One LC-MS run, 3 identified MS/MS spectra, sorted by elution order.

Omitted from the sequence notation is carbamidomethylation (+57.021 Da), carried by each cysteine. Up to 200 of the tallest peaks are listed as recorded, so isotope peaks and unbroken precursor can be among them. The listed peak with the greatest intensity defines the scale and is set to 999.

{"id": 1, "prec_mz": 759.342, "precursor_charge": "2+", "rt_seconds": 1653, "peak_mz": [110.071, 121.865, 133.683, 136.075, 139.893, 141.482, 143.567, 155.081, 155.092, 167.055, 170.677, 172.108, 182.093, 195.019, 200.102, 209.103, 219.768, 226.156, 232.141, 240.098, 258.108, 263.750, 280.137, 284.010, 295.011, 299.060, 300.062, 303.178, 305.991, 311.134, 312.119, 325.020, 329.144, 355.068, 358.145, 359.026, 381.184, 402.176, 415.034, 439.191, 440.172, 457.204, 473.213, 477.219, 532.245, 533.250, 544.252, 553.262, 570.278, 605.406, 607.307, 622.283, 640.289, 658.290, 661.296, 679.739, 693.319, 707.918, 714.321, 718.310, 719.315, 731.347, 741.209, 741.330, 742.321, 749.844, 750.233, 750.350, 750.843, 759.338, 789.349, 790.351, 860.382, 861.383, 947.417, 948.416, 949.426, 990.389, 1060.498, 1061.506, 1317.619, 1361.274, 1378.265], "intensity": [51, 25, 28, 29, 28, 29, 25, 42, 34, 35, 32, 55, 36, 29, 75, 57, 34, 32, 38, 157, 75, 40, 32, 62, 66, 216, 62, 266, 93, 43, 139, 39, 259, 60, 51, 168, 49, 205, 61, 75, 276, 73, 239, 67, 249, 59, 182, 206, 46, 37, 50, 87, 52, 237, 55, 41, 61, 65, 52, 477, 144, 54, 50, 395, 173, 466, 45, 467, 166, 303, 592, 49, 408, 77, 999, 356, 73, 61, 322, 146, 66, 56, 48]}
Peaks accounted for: 232.141 y2, 303.178 y3, 532.245 y6, 661.296 y7, 718.310 y8, 789.349 y9, 860.382 y10, 947.417 y11, 1060.498 y12, 1317.619 y14, 200.102 b2, 329.144 b3, 457.204 b4, 570.278 b5, 182.093 b2-H2O, 311.134 b3-H2O, 312.119 b3-NH3, 439.191 b4-H2O, 440.172 b4-NH3, 553.262 b5-NH3, 640.289 b6-NH3, 172.108 a2, 749.844 parent-H2O^2, 750.350 parent-NH3^2, 240.098 EQ-H2O internal, 258.108 EQ internal, 533.250 y6 isotope, 719.315 y8 isotope, 790.351 y9 isotope, 861.383 y10 isotope, 948.416 y11 isotope, 949.426 y11 2nd isotope, 1061.506 y12 isotope
Assignment: QAEQLSAAGEGGDAGR picked at isotope +1
Confidence: high, 90%
Calculated mass: 1515.6914 Da | Backbone bonds with an ion: 11 of 15 | Precursor neutral mass: 1516.669 Da (M+1 peak)

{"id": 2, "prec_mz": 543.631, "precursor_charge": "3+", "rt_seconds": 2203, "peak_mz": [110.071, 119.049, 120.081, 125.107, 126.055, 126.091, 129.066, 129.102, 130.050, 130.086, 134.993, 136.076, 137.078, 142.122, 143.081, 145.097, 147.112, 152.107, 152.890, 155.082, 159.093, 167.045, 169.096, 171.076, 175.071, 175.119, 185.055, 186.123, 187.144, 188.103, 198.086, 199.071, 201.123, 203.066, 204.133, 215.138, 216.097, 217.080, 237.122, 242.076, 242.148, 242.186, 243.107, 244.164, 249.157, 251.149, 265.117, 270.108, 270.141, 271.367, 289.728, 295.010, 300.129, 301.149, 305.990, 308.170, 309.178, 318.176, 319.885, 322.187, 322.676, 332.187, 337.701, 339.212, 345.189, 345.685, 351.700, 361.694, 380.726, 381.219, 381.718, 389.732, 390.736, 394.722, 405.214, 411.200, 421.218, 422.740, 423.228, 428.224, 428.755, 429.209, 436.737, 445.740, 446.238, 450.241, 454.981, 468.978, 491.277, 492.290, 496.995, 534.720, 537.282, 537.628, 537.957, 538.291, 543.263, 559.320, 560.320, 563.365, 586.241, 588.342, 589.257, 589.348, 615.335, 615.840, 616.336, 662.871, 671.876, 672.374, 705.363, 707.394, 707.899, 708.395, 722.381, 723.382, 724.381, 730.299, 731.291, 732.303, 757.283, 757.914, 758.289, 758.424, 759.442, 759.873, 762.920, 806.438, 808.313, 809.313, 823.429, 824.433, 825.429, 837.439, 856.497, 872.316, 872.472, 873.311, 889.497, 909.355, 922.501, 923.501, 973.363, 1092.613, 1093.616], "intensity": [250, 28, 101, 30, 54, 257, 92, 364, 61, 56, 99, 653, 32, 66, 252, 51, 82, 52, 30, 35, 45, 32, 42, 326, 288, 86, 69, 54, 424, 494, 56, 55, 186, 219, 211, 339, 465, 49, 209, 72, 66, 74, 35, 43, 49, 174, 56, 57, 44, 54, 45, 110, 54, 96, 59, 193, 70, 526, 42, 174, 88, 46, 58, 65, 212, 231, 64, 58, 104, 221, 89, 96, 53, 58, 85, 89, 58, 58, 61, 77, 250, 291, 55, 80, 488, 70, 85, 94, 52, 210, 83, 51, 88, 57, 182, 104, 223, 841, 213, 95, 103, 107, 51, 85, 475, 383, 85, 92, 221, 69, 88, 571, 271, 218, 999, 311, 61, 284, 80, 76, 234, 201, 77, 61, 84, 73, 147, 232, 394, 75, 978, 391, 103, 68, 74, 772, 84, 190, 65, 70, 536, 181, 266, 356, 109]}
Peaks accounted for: 147.112 y1, 204.133 y2, 318.176 y3, 446.238 y4, 559.320 y5, 722.381 y6, 361.694 y6^2, 823.429 y7, 922.501 y8, 1092.613 y9, 615.335 y10^2, 671.876 y11^2, 757.914 y13^2, 216.097 b2, 537.282 b5, 707.394 b6, 806.438 b7, 129.102 y1-H2O, 130.086 y1-NH3, 186.123 y2-H2O, 301.149 y3-NH3, 428.224 y4-H2O, 429.209 y4-NH3, 705.363 y6-NH3, 662.871 y11-H2O^2, 198.086 b2-H2O, 199.071 b2-NH3, 270.108 b3-NH3, 345.189 b6-H2O^2, 345.685 b6-NH3^2, 394.722 b7-H2O^2, 889.497 b8-H2O, 445.740 b8-NH3^2, 188.103 a2, 537.628 parent-H2O^3, 537.957 parent-NH3^3, 201.123 VT internal, 237.122 TY-CO internal, 242.148 LQ internal, 243.107 QN internal, 251.149 LH internal, 265.117 TY internal, 300.129 QNG internal, 308.170 HK[+42.0106] internal, 322.187 ALH internal, 405.214 YLQ internal, 492.290 ALHK[+42.0106] internal, 110.071 imm. H, 126.091 imm. K(ac)-NH3, 136.076 imm. Y, 137.078 imm. Y isotope, 538.291 parent-NH3^3 isotope, 560.320 y5 isotope, 615.840 y10^2 isotope, 672.374 y11^2 isotope, 708.395 b6 isotope, 723.382 y6 isotope, 724.381 y6 2nd isotope, 824.433 y7 isotope, 923.501 y8 isotope, 1093.616 y9 isotope
Assignment: NTALHK[+42.0106]VTYLQNGK
Confidence: very high, 99%
Calculated mass: 1627.8682 Da | Backbone bonds with an ion: 13 of 13 | Precursor neutral mass: 1627.871 Da

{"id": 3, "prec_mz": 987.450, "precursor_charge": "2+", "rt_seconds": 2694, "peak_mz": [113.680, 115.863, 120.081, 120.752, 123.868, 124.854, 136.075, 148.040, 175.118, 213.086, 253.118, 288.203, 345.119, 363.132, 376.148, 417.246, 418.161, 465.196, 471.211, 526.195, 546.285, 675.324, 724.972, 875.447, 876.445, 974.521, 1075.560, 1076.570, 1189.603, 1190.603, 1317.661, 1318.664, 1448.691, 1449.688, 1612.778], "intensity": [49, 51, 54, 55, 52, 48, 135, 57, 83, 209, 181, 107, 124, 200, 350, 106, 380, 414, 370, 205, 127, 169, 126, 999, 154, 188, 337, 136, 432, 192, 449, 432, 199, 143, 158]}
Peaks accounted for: 175.118 y1, 288.203 y2, 417.246 y3, 546.285 y4, 675.324 y5, 875.447 y7, 974.521 y8, 1075.560 y9, 1189.603 y10, 1317.661 y11, 1448.691 y12, 363.132 b3, 526.195 b4, 345.119 b3-H2O, 136.075 imm. Y, 876.445 y7 isotope, 1076.570 y9 isotope, 1190.603 y10 isotope, 1318.664 y11 isotope, 1449.688 y12 isotope
Assignment: NTM[+15.9949]YMQNTVSLEEELR
Confidence: very high, 99%
Calculated mass: 1972.8870 Da | Backbone bonds with an ion: 12 of 15 | Precursor neutral mass: 1972.885 Da

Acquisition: The sample was sourced from Homo sapiens. The digestion used trypsin. MS/MS fragmentation: HCD.